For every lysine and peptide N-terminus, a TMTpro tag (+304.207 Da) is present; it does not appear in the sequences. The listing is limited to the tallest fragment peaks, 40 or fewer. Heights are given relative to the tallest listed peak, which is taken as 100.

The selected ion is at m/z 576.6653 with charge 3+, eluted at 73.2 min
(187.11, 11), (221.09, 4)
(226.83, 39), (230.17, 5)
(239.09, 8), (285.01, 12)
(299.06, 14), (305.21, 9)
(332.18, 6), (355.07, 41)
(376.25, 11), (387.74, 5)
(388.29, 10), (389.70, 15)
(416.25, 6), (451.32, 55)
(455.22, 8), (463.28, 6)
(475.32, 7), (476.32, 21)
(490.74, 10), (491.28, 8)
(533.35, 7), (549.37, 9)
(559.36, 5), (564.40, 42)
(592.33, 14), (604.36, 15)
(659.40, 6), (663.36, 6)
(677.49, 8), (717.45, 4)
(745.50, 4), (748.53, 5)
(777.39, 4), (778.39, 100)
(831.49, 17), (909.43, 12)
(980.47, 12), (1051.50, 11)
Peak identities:
mz,ion
451.32,y1
564.40,y2
677.49,y3
748.53,y4
376.25,b1
463.28,b2
592.33,b3
663.36,b4
778.39,b5
909.43,b6
980.47,b7
1051.50,b8
305.21,cleaved tag
Possible identities:
1) ASQ[Deamidated]ADMAALIK (99%)
Modifications: deamidation on Q3; Chemical formula: C63[13C]14H132N14[15N]4O23S; Precursor mass error: -2.5 ppm; Source protein: Molybdopterin oxidoreductase, iron-sulfur binding subunit (hmoA, Q6MML9); Position in protein: 417-427; Neutral mass: 1726.974 Da

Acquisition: The proteins had been digested by trypsin. Instrument for these spectra: Orbitrap Fusion Lumos.